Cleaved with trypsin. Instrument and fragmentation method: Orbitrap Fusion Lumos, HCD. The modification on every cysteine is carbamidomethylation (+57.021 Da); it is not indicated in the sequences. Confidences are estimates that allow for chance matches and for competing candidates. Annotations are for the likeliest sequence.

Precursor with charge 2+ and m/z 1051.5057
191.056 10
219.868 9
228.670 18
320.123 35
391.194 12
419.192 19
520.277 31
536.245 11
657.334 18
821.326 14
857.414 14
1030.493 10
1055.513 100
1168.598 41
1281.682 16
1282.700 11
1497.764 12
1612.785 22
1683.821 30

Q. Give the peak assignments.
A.
520.277: y4
657.334: y5 +H
857.414: y7 +AE
1055.513: y9 +PT
1168.598: y10 +L
1281.682: y11 +I
1497.764: y13 +DT
1612.785: y14 +D
1683.821: y15 +A
320.123: b3 +GDF
419.192: b4 +V
821.326: b8
391.194: a4
536.245: int PTAEH

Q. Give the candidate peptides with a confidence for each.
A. GDFVADDTILPTAEHPEFK
Match confidence: 99%
Alternative assignments: none found

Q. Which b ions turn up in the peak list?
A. b3, b4 and b8.

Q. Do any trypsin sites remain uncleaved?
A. None present.